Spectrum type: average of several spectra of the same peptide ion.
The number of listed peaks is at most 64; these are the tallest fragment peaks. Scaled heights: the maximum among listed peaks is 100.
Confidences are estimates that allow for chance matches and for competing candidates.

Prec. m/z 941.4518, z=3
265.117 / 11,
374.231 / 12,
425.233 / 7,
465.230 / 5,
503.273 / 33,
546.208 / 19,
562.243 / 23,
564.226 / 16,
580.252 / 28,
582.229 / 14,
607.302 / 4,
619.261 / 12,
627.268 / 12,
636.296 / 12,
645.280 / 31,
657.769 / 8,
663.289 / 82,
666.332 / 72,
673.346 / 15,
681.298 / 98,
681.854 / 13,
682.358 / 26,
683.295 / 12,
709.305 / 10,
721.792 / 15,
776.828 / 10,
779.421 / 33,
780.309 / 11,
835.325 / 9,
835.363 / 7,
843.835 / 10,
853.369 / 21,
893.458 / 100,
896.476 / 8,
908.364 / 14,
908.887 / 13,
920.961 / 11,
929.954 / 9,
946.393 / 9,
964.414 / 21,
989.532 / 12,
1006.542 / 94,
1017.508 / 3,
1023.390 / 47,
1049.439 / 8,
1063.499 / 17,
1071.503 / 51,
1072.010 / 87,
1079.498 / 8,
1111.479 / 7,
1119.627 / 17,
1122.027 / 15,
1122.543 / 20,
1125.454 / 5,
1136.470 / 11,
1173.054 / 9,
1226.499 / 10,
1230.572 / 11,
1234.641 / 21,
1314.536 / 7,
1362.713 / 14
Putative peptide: TYVDTTPGEFDSFQDIINLYEGGIK [99%]
Formula: C128H188N28O44; Calculated monoisotopic mass: 2821.3334 Da; Explained intensity: 70%; Cleavages seen: 16 of 24; Order not shown by the fragments: T1-Y2, V3-T5, P7-G8, S12-F13, G22-K25
Fragment annotation:
- 893.46: y8
- 681.30: b6
- 1006.54: y9
- 1072.01: y19^2 isotope
- 663.29: b6-H2O
- 666.33: y6
- 1071.50: y19^2
- 779.42: y7
- 503.27: y5
- 580.25: b5
- 562.24: b5-H2O
- 1234.64: y11
- 964.41: b9
- 1122.54: y20^2 isotope
- 546.21: internal PGEFD
- 1119.63: y10
- 673.35: y12-NH3^2
- 1122.03: y20^2
- 1362.71: y12
- 681.85: y12^2
- 374.23: y4
- 989.53: y9-NH3
- 265.12: b2
- 920.96: y16-H2O^2
- 1226.50: b11
- 946.39: b9-H2O
- 929.95: y16^2
- 835.36: b8
- 1111.48: b10

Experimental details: The sample derives from Zea mays. Fragmentation was carried out by CID.